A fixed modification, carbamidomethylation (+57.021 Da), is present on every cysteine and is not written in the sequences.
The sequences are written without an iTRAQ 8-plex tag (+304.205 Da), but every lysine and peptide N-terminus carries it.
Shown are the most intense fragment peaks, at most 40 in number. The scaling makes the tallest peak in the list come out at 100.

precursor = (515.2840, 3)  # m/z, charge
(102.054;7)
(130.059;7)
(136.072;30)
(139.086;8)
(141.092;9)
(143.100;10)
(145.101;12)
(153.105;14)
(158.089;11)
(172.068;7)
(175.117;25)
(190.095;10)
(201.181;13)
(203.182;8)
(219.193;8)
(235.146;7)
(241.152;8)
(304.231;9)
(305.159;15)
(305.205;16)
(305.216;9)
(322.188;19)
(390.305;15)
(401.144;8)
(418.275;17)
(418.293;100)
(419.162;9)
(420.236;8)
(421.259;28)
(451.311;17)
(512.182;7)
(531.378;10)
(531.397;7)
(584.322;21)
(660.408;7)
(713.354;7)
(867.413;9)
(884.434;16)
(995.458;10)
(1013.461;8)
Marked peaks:
mz,ion
102.05,imm. E
136.07,imm. Y
158.09,y1-NH3
175.12,y1
305.16,y2-NH3
322.19,y2
390.31,a1
418.29,b1
421.26,y3
531.38,b2
584.32,y4
660.41,b3
713.35,y5
867.41,y7-NH3
884.43,y7
995.46,y8-H2O
1013.46,y8
Ranked matches:
#1 LLEGNEYVFR, probability 0.50
#2 LIEGNEYVFR, probability 0.50
The sequence fits with Ile and with Leu.
Measured neutral mass: 1542.830 Da

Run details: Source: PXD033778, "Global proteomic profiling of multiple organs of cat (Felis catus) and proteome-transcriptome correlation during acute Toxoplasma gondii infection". Organism(s): Felis catus. Conditions of this sample: time: 7 days post-infection. Protease used: trypsin. The instrument used was TripleTOF 5600.